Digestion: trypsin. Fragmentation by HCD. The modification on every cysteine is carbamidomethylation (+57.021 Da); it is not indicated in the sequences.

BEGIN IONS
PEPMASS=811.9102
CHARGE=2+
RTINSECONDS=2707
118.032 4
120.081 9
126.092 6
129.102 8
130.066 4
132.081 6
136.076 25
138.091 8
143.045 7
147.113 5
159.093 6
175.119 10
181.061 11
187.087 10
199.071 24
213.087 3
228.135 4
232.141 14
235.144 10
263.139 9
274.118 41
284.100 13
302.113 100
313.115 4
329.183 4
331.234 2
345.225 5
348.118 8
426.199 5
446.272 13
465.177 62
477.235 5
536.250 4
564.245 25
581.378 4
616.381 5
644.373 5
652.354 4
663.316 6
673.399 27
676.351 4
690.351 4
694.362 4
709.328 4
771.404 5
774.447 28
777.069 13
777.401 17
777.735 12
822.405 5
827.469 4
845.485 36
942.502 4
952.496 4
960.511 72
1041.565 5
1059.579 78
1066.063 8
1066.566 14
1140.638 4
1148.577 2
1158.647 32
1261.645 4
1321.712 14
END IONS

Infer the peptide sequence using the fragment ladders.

The 2+ precursor at m/z 811.9102 corresponds to a neutral mass of 1621.806 Da.

y series, C-terminal residue first, counted from water plus a proton (19.018):
y1 175.119: +156.101 = R
y2 232.141: +57.022 = G
y3 345.225: +113.084 = L/I
y4 446.272: +101.047 = T
y? 616.381: +170.109 = perhaps A + V, or G + L/I (order unknown)
y? 673.399: +57.018 = G
y? 774.447: +101.048 = T
y? 845.485: +71.038 = A
y? 960.511: +115.026 = D
y? 1059.579: +99.068 = V
y? 1158.647: +99.068 = V
y? 1321.712: +163.065 = Y
Step from the final y ion to the whole peptide (MH+): 301.10 = perhaps D + W (order unknown)

The b ions, taken from the N-terminus, build up from a proton (1.007):
b2 302.113: +301.106 = perhaps D + W (order unknown)
b3 465.177: +163.064 = Y
b4 564.245: +99.068 = V
b5 663.316: +99.071 = V

So far the sequence reads [gap 301.106]YVVDATG[gap 170.109]TLGR, with masses in place of the unread parts. L is written for L/I.

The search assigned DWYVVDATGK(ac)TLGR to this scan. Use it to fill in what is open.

DW weighs 301.106, for the gap of 301.106.
K(ac) weighs 170.106, for the gap of 170.109.
Peptide mass: 1621.810 Da (calculated).

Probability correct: 0.90
Peak annotations: y1+ = 175.12; y2+ = 232.14; y3+ = 345.23; y4+ = 446.27; y5+ = 616.38; y6+ = 673.40; y7+ = 774.45; y8+ = 845.49; y9+ = 960.51; y10+ = 1059.58; y11+ = 1158.65; y12+ = 1321.71; b2+ = 302.11; b3+ = 465.18; b4+ = 564.25; b5+ = 663.32; y8-H2O+ = 827.47; y9-H2O+ = 942.50; y10-H2O+ = 1041.57; y11-H2O+ = 1140.64; y12-H2O++ = 652.35; b2-H2O+ = 284.10; a2+ = 274.12; a4+ = 536.25; internal GK(ac) = 228.14; internal YV-CO = 235.14; internal YV = 263.14; internal TGK(ac) = 329.18; internal YVVD = 477.24; imm K(ac)-NH3 = 126.09; imm Y = 136.08; imm W = 159.09